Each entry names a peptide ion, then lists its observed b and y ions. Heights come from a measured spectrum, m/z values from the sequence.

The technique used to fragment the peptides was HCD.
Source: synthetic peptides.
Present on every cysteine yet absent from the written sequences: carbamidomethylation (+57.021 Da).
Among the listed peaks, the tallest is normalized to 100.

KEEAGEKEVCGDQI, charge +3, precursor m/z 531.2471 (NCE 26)
132.102 | 32% <y1>
258.145 | 2% <b2>
260.160 | 4% <y2>
387.187 | 4% <b3>
451.217 | 6% <b8 2+>
458.225 | 5% <b4>
500.751 | 26% <b9 2+>
515.246 | 3% <b5>
580.766 | 27% <b10 2+>
592.240 | 2% <y5>
609.277 | 16% <b11 2+>
644.289 | 14% <b6>
666.790 | 100% <b12 2+>
667.798 | 14% <y12 2+>
730.820 | 68% <b13 2+>
772.384 | 3% <b7>
901.426 | 2% <b8>
1000.495 | 2% <b9>

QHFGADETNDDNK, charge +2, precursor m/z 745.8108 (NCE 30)
147.113 | 16% <y1>
261.156 | 78% <y2>
266.125 | 59% <b2>
376.183 | 37% <y3>
413.193 | 41% <b3>
491.210 | 12% <y4>
605.253 | 12% <y5>
681.781 | 14% <y12 2+>
706.300 | 29% <y6>
835.343 | 39% <y7>
950.370 | 35% <y8>
1021.407 | 8% <y9>
1078.428 | 100% <y10>
1225.497 | 96% <y11>

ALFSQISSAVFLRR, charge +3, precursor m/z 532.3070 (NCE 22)
185.128 | 13% <b2>
332.197 | 3% <b3>
468.275 | 5% <y8 2+>
524.817 | 7% <y9 2+>
588.846 | 9% <y10 2+>
632.362 | 38% <y11 2+>
705.896 | 100% <y12 2+>
762.438 | 1% <y13 2+>

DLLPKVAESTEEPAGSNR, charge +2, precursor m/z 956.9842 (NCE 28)
229.118 | 12% <b2>
342.202 | 3% <b3>
433.215 | 2% <y4>
601.305 | 16% <y6>
666.419 | 11% <b6>
730.348 | 6% <y7>
737.456 | 3% <b7>
737.860 | 2% <y14 2+>
786.387 | 100% <y15 2+>
842.929 | 11% <y16 2+>
859.390 | 3% <y8>
866.498 | 3% <b8>
899.471 | 9% <y17 2+>
960.438 | 4% <y9>
1047.470 | 10% <y10>
1176.513 | 8% <y11>
1183.620 | 2% <b11>
1247.550 | 20% <y12>
1312.663 | 3% <b12>
1346.618 | 9% <y13>
1474.713 | 1% <y14>
1571.766 | 6% <y15>

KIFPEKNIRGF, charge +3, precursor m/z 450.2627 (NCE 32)
166.086 | 7% <y1>
223.108 | 3% <y2>
242.186 | 2% <b2>
367.719 | 9% <y6 2+>
372.226 | 14% <b6 2+>
379.209 | 13% <y3>
389.255 | 8% <b3>
432.240 | 4% <y7 2+>
480.767 | 100% <y8 2+>
486.307 | 3% <b4>
492.293 | 32% <y4>
554.301 | 44% <y9 2+>
606.336 | 88% <y5>
610.843 | 4% <y10 2+>
615.350 | 4% <b5>
734.431 | 36% <y6>
863.473 | 22% <y7>
960.526 | 31% <y8>

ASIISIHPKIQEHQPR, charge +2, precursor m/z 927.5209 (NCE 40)
159.076 | 4% <b2>
175.119 | 8% <y1>
272.172 | 22% <y2>
385.245 | 8% <b4>
400.230 | 8% <y3>
472.277 | 8% <b5>
518.288 | 3% <y8 2+>
537.289 | 29% <y4>
566.815 | 7% <y9 2+>
635.344 | 3% <y10 2+>
659.380 | 2% <b12 2+>
666.332 | 6% <y5>
722.420 | 3% <b7>
794.390 | 11% <y6>
907.474 | 14% <y7>
1035.569 | 12% <y8>
1132.622 | 100% <y9>
1269.681 | 24% <y10>
1382.765 | 5% <y11>
1469.797 | 12% <y12>
1582.881 | 2% <y13>

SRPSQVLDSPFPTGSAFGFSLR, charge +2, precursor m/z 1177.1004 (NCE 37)
175.119 | 36% <y1>
244.140 | 22% <b2>
288.203 | 6% <y2>
375.235 | 5% <y3>
428.225 | 3% <b4>
556.284 | 4% <b5>
579.325 | 7% <y5>
655.352 | 6% <b6>
726.393 | 4% <y6>
768.436 | 5% <b7>
883.463 | 100% <b8>
884.462 | 83% <y8>
941.484 | 7% <y9>
970.495 | 8% <b9>
1139.584 | 14% <y11>
1214.616 | 12% <b11>
1286.653 | 3% <y12>
1383.706 | 10% <y13>
1470.738 | 30% <y14>
1585.765 | 4% <y15>
1698.849 | 4% <y16>

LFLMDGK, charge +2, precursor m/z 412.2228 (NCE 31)
147.113 | 12% <y1>
204.134 | 76% <y2>
261.160 | 43% <b2>
319.161 | 75% <y3>
450.202 | 53% <y4>
563.286 | 100% <y5>
710.354 | 50% <y6>

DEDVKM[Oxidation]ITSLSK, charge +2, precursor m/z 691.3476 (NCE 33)
147.113 | 32% <y1>
234.145 | 61% <y2>
245.077 | 35% <b2>
347.229 | 11% <y3>
360.104 | 100% <b3>
434.261 | 17% <y4>
459.172 | 15% <b4>
462.265 | 21% <y8 2+>
474.721 | 2% <b8 2+>
511.799 | 24% <y9 2+>
518.237 | 2% <b9 2+>
535.309 | 18% <y5>
569.313 | 13% <y10 2+>
587.267 | 4% <b5>
633.834 | 9% <y11 2+>
648.393 | 16% <y6>
734.303 | 7% <b6>
795.428 | 20% <y7>
847.387 | 5% <b7>
923.523 | 19% <y8>
948.434 | 2% <b8>
1022.591 | 3% <y9>
1035.466 | 3% <b9>
1137.618 | 3% <y10>
1148.550 | 2% <b10>